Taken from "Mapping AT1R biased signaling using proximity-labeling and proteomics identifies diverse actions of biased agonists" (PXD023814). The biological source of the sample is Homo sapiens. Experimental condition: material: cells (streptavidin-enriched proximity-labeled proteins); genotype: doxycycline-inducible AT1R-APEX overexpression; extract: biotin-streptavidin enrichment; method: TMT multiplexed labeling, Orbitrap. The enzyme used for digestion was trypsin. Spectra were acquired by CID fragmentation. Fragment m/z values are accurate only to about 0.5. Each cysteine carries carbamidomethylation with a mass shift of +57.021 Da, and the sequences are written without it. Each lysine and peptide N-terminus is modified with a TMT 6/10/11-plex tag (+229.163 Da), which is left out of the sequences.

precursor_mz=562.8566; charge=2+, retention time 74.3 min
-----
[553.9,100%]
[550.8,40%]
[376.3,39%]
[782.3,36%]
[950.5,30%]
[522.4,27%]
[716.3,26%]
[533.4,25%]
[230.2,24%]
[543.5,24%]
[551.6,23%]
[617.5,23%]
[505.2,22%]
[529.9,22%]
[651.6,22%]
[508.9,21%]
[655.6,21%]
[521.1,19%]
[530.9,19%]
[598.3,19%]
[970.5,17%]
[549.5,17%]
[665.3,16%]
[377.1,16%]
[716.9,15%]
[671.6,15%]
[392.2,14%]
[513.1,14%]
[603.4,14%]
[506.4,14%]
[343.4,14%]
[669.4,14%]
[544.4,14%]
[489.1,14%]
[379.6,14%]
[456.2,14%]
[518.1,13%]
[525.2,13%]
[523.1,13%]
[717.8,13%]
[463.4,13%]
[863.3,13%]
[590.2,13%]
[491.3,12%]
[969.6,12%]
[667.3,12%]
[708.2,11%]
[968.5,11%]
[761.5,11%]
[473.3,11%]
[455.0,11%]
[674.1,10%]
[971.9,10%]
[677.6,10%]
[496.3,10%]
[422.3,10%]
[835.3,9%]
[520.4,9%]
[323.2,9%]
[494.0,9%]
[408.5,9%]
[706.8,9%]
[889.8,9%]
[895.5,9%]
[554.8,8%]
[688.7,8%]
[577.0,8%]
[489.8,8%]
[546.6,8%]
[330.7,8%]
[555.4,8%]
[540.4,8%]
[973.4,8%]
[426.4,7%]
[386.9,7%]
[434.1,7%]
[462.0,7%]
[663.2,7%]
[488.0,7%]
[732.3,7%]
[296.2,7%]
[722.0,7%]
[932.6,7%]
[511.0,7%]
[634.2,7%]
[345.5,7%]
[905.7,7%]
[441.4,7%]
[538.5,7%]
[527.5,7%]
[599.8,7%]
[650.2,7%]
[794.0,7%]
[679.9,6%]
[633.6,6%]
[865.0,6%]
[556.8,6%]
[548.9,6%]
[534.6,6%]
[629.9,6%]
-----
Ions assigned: 522.4 is y4, 669.4 is y5 +F, 782.3 is y6 +L, 456.2 is b2 +LL, 603.4 is b3 +F, 950.5 is b6 +LFS, 932.6 is b6-H2O, 553.9 is p-H2O++
Peptide matches:
1. LLFLFSR (95%)
Modified residues: only the fixed ones
Molecular formula: C53[13C]4H90N11[15N]O11
Calculated mass: 1123.6957 Da
Share of listed intensity explained: 18%
Bonds covered: 4 of 6
Protein's organism: Homo sapiens
Order taken from the database: L4-S6